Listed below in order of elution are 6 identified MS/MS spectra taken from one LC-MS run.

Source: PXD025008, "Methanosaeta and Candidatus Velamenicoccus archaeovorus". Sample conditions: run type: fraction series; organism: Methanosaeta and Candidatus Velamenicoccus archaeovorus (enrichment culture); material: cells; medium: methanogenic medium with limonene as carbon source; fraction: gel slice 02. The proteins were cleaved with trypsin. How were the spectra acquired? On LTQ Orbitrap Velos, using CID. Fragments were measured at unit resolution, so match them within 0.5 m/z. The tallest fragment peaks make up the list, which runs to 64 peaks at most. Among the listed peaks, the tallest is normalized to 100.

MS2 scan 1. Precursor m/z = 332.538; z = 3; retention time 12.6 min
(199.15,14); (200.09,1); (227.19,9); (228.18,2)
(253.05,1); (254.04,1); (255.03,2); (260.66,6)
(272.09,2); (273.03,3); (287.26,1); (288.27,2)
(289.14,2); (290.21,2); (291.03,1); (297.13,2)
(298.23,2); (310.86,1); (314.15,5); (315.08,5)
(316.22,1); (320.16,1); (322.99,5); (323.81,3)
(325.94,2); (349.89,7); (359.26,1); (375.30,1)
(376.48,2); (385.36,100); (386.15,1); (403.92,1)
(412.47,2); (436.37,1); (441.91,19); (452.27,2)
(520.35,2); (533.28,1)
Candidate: IIAPNKPSR - 90%
Peak identities:
(199.15,14) = a2; (200.09,1) = n/a; (227.19,9) = b2; (228.18,2) = n/a
(253.05,1) = n/a; (254.04,1) = n/a; (255.03,2) = n/a; (260.66,6) = n/a
(272.09,2) = n/a; (273.03,3) = n/a; (287.26,1) = n/a; (288.27,2) = n/a
(289.14,2) = n/a; (290.21,2) = n/a; (291.03,1) = n/a; (297.13,2) = n/a
(298.23,2) = n/a; (310.86,1) = n/a; (314.15,5) = n/a; (315.08,5) = n/a
(316.22,1) = n/a; (320.16,1) = n/a; (322.99,5) = n/a; (323.81,3) = n/a
(325.94,2) = n/a; (349.89,7) = y6 2+; (359.26,1) = n/a; (375.30,1) = n/a
(376.48,2) = n/a; (385.36,100) = y7 2+; (386.15,1) = n/a; (403.92,1) = n/a
(412.47,2) = n/a; (436.37,1) = n/a; (441.91,19) = y8 2+; (452.27,2) = n/a
(520.35,2) = n/a; (533.28,1) = n/a

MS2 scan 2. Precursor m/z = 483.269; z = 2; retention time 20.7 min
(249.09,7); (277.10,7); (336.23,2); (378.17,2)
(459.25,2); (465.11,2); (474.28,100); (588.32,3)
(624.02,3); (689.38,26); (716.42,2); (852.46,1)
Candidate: IYTVSPASK - 90%
Peak identities:
(249.09,7) = a2; (277.10,7) = b2; (336.23,2) = y7-H2O 2+; (378.17,2) = b3
(459.25,2) = b4-H2O; (465.11,2) = n/a; (474.28,100) = precursor-H2O 2+; (588.32,3) = y6
(624.02,3) = n/a; (689.38,26) = y7; (716.42,2) = n/a; (852.46,1) = y8

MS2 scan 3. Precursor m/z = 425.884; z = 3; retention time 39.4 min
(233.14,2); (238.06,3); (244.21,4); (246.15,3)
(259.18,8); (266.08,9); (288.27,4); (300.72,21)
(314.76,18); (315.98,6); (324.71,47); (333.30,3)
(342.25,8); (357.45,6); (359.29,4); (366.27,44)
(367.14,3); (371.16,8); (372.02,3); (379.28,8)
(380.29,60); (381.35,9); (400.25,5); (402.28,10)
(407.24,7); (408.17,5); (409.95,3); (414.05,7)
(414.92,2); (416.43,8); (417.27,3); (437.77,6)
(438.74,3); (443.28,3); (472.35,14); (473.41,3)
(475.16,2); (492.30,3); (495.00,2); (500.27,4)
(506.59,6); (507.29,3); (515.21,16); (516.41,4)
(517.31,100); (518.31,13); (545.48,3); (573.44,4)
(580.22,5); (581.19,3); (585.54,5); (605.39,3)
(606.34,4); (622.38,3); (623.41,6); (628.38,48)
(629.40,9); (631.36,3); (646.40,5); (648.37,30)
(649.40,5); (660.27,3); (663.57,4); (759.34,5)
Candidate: GKDVDIMDNLR - 99%
Peak identities:
(233.14,2) = n/a; (238.06,3) = n/a; (244.21,4) = n/a; (246.15,3) = n/a
(259.18,8) = y4 2+; (266.08,9) = n/a; (288.27,4) = y2; (300.72,21) = n/a
(314.76,18) = b6 2+; (315.98,6) = n/a; (324.71,47) = y5 2+; (333.30,3) = n/a
(342.25,8) = n/a; (357.45,6) = n/a; (359.29,4) = n/a; (366.27,44) = n/a
(367.14,3) = n/a; (371.16,8) = n/a; (372.02,3) = n/a; (379.28,8) = n/a
(380.29,60) = b7 2+; (381.35,9) = n/a; (400.25,5) = b4; (402.28,10) = y3
(407.24,7) = n/a; (408.17,5) = n/a; (409.95,3) = n/a; (414.05,7) = n/a
(414.92,2) = n/a; (416.43,8) = n/a; (417.27,3) = n/a; (437.77,6) = n/a
(438.74,3) = n/a; (443.28,3) = n/a; (472.35,14) = n/a; (473.41,3) = n/a
(475.16,2) = n/a; (492.30,3) = n/a; (495.00,2) = n/a; (500.27,4) = n/a
(506.59,6) = n/a; (507.29,3) = n/a; (515.21,16) = b5; (516.41,4) = b5 13C
(517.31,100) = y4; (518.31,13) = y4 13C; (545.48,3) = n/a; (573.44,4) = n/a
(580.22,5) = n/a; (581.19,3) = n/a; (585.54,5) = n/a; (605.39,3) = n/a
(606.34,4) = n/a; (622.38,3) = n/a; (623.41,6) = n/a; (628.38,48) = b6
(629.40,9) = b6 13C; (631.36,3) = n/a; (646.40,5) = n/a; (648.37,30) = y5
(649.40,5) = y5 13C; (660.27,3) = n/a; (663.57,4) = n/a; (759.34,5) = b7

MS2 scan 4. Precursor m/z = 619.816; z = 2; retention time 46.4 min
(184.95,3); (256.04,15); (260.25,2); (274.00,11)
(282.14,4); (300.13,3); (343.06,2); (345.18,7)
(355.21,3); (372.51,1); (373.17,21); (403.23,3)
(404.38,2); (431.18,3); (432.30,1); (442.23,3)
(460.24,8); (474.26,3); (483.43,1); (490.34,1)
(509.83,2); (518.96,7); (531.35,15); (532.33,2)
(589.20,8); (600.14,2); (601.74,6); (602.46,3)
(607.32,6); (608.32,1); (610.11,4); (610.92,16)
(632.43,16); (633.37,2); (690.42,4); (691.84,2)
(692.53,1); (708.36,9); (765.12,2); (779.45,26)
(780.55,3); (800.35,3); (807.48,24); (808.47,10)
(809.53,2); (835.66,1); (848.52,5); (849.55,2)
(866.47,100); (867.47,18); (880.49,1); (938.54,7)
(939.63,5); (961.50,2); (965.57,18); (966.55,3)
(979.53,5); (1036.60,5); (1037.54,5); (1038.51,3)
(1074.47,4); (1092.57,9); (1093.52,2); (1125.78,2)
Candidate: DSAVSFTGDVIK - 99%
Peak identities:
(184.95,3) = n/a; (256.04,15) = b3-H2O; (260.25,2) = y2; (274.00,11) = b3
(282.14,4) = n/a; (300.13,3) = n/a; (343.06,2) = n/a; (345.18,7) = a4
(355.21,3) = b4-H2O; (372.51,1) = n/a; (373.17,21) = b4; (403.23,3) = n/a
(404.38,2) = n/a; (431.18,3) = n/a; (432.30,1) = n/a; (442.23,3) = b5-H2O
(460.24,8) = b5; (474.26,3) = y4; (483.43,1) = n/a; (490.34,1) = n/a
(509.83,2) = n/a; (518.96,7) = y10 2+; (531.35,15) = y5; (532.33,2) = y5 13C
(589.20,8) = b6-H2O; (600.14,2) = n/a; (601.74,6) = n/a; (602.46,3) = n/a
(607.32,6) = b6; (608.32,1) = b6 13C; (610.11,4) = n/a; (610.92,16) = precursor-H2O 2+
(632.43,16) = y6; (633.37,2) = y6 13C; (690.42,4) = b7-H2O; (691.84,2) = n/a
(692.53,1) = n/a; (708.36,9) = b7; (765.12,2) = n/a; (779.45,26) = y7
(780.55,3) = y7 13C; (800.35,3) = n/a; (807.48,24) = n/a; (808.47,10) = n/a
(809.53,2) = n/a; (835.66,1) = n/a; (848.52,5) = y8-H2O; (849.55,2) = n/a
(866.47,100) = y8; (867.47,18) = y8 13C; (880.49,1) = n/a; (938.54,7) = n/a
(939.63,5) = n/a; (961.50,2) = b10-H2O; (965.57,18) = y9; (966.55,3) = y9 13C
(979.53,5) = b10; (1036.60,5) = y10; (1037.54,5) = n/a; (1038.51,3) = n/a
(1074.47,4) = b11-H2O; (1092.57,9) = b11; (1093.52,2) = b11 13C; (1125.78,2) = n/a

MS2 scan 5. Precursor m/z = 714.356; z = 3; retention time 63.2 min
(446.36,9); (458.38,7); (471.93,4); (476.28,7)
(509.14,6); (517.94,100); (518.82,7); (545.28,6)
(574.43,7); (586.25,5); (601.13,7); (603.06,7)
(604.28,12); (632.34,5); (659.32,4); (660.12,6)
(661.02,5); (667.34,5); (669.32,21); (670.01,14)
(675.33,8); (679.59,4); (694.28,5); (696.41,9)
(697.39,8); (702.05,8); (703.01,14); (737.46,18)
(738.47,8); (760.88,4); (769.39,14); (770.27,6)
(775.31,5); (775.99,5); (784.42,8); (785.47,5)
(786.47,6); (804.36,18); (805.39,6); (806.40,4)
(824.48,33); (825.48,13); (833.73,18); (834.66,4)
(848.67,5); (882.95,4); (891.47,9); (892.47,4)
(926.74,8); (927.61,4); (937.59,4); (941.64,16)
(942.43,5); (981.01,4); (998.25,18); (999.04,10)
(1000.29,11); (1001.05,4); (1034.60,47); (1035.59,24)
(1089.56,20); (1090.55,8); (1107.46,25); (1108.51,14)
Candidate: AAFSVQAESSEPLSYQWLK - 99%
Peak identities:
(446.36,9) = y3 or b9 2+; (458.38,7) = n/a; (471.93,4) = n/a; (476.28,7) = b5
(509.14,6) = n/a; (517.94,100) = y8 2+; (518.82,7) = n/a; (545.28,6) = n/a
(574.43,7) = y4; (586.25,5) = n/a; (601.13,7) = n/a; (603.06,7) = n/a
(604.28,12) = b6; (632.34,5) = n/a; (659.32,4) = b13 2+; (660.12,6) = n/a
(661.02,5) = n/a; (667.34,5) = n/a; (669.32,21) = y11 2+; (670.01,14) = n/a
(675.33,8) = b7; (679.59,4) = n/a; (694.28,5) = n/a; (696.41,9) = n/a
(697.39,8) = n/a; (702.05,8) = n/a; (703.01,14) = b14 2+; (737.46,18) = y5
(738.47,8) = y5 13C; (760.88,4) = n/a; (769.39,14) = y13 2+; (770.27,6) = n/a
(775.31,5) = n/a; (775.99,5) = n/a; (784.42,8) = b15 2+; (785.47,5) = n/a
(786.47,6) = n/a; (804.36,18) = b8; (805.39,6) = b8 13C; (806.40,4) = n/a
(824.48,33) = y6; (825.48,13) = y6 13C; (833.73,18) = y14 2+; (834.66,4) = n/a
(848.67,5) = n/a; (882.95,4) = y15 2+; (891.47,9) = b9; (892.47,4) = b9 13C
(926.74,8) = y16 2+; (927.61,4) = n/a; (937.59,4) = y7; (941.64,16) = b17 2+
(942.43,5) = n/a; (981.01,4) = n/a; (998.25,18) = b18 2+; (999.04,10) = n/a
(1000.29,11) = y17 2+; (1001.05,4) = n/a; (1034.60,47) = y8; (1035.59,24) = n/a
(1089.56,20) = b11-H2O; (1090.55,8) = n/a; (1107.46,25) = b11; (1108.51,14) = b11 13C

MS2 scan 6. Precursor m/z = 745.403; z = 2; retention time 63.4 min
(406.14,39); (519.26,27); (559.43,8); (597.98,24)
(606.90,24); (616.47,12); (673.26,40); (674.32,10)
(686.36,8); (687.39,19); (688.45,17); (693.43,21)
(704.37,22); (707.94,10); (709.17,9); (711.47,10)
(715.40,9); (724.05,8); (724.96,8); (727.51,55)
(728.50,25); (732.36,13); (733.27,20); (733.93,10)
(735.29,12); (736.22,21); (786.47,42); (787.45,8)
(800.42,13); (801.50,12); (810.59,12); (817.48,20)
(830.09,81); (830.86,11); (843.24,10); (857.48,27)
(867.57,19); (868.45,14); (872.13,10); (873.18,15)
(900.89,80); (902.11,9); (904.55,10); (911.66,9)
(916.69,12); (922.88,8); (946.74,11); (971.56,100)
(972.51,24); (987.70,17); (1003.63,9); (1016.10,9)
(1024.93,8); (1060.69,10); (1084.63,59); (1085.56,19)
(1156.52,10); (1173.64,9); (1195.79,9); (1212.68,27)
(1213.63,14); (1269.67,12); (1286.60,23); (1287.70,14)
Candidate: NYQINAINELLGK - 99%
Peak identities:
(406.14,39) = b3; (519.26,27) = b4; (559.43,8) = y5; (597.98,24) = n/a
(606.90,24) = y11 2+; (616.47,12) = n/a; (673.26,40) = y6; (674.32,10) = y6 13C
(686.36,8) = b6-H2O; (687.39,19) = b6-NH3; (688.45,17) = n/a; (693.43,21) = n/a
(704.37,22) = b6; (707.94,10) = n/a; (709.17,9) = n/a; (711.47,10) = n/a
(715.40,9) = n/a; (724.05,8) = n/a; (724.96,8) = n/a; (727.51,55) = n/a
(728.50,25) = n/a; (732.36,13) = n/a; (733.27,20) = n/a; (733.93,10) = n/a
(735.29,12) = n/a; (736.22,21) = n/a; (786.47,42) = y7; (787.45,8) = y7 13C
(800.42,13) = b7-NH3; (801.50,12) = n/a; (810.59,12) = n/a; (817.48,20) = b7
(830.09,81) = n/a; (830.86,11) = n/a; (843.24,10) = n/a; (857.48,27) = y8
(867.57,19) = n/a; (868.45,14) = n/a; (872.13,10) = n/a; (873.18,15) = n/a
(900.89,80) = n/a; (902.11,9) = n/a; (904.55,10) = n/a; (911.66,9) = n/a
(916.69,12) = n/a; (922.88,8) = n/a; (946.74,11) = n/a; (971.56,100) = y9
(972.51,24) = y9 13C; (987.70,17) = n/a; (1003.63,9) = n/a; (1016.10,9) = n/a
(1024.93,8) = n/a; (1060.69,10) = n/a; (1084.63,59) = y10; (1085.56,19) = y10 13C
(1156.52,10) = b10-NH3; (1173.64,9) = b10; (1195.79,9) = n/a; (1212.68,27) = y11
(1213.63,14) = y11 13C; (1269.67,12) = b11-NH3; (1286.60,23) = b11; (1287.70,14) = b11 13C